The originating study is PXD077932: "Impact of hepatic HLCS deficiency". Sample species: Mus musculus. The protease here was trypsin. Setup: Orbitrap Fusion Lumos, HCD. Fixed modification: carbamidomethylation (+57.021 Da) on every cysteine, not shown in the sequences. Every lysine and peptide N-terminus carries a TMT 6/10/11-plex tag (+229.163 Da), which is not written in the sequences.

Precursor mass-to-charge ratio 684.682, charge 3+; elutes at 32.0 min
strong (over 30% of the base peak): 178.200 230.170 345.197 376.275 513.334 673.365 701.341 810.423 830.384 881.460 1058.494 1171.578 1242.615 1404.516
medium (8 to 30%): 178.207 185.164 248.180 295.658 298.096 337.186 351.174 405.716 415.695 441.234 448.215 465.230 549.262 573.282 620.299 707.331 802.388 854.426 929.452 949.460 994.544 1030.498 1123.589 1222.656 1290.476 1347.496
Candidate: N[+0.9840]GGNQEVEIAHCHK
Estimated confidence: 99%
Modifications: deamidation on N1 | Matched intensity: 76% | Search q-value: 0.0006 | Protein match: cAMP-dependent protein kinase type II-alpha regulatory subunit (Prkar2a, P12367) | Residues the ladder does not order: G2-N4
Annotation:
b8: 1058.494
b6: 830.384
y3: 673.365
y2: 513.334
y1: 376.275
y4: 810.423
y5: 881.460
b1: 345.197
b10: 1242.615
b5: 701.341
cleaved tag: 230.170
b9: 1171.578
b7: 929.452
y4++: 405.716
b4: 573.282
y5++: 441.234
y7: 1123.589
y13++: 854.426
y6: 994.544
a8: 1030.498
y3++: 337.186
int(HC): 298.096
y8: 1222.656
a6: 802.388